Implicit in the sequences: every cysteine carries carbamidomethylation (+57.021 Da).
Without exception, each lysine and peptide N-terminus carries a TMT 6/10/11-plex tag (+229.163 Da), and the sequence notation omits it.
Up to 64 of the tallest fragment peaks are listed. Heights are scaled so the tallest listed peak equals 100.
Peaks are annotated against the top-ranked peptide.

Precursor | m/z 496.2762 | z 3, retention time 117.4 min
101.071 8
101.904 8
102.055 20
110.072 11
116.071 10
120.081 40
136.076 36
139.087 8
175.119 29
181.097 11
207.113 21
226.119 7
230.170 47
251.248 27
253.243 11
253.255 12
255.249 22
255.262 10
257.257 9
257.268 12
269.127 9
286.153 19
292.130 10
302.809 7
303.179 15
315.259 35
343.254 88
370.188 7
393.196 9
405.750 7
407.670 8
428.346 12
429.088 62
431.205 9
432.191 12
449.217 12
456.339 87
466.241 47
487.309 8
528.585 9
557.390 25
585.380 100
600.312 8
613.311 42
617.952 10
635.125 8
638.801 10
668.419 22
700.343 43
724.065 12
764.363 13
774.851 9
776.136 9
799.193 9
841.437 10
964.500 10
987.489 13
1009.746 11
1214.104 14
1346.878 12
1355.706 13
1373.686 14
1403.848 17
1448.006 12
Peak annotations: y1 +R at 175.119, y2 +Q at 303.179, y3 +Y at 466.241, y4 +F at 613.311, y5 +S at 700.343, b1 +I at 343.254, b2 +L at 456.339, b3 +E at 585.380, y2-NH3 at 286.153, y3-NH3 at 449.217, b4-H2O at 668.419, a1 at 315.259, a2 at 428.346, a3 at 557.390, int. YQ at 292.130, immonium Q at 101.071, immonium E at 102.055, immonium F at 120.081, immonium Y at 136.076, whole tag at 230.170
Rank 1: ILETTSFYQR, probability 99%
Modifications: only the fixed ones
Formula: C65[13C]4H108N15[15N]O20
Theoretical neutral mass: 1485.8030 Da
Matched intensity: 58%
Bonds covered: 8 of 9
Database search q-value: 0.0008
Precursor neutral mass: 1485.807 Da
Residues whose order the peaks leave open: none

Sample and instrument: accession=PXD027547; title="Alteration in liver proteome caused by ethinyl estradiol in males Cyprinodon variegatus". The sample originates from Cyprinodon variegatus. Sample conditions: run type: fraction series; material: liver; sex: male; TMT mix: 5 ethinyl estradiol 100 ng/L pools and 5 solvent control (DMSO) pools; time: 7 days exposure. The proteins were cleaved with trypsin. The mass spectrometer used for acquisition was LTQ Orbitrap Elite.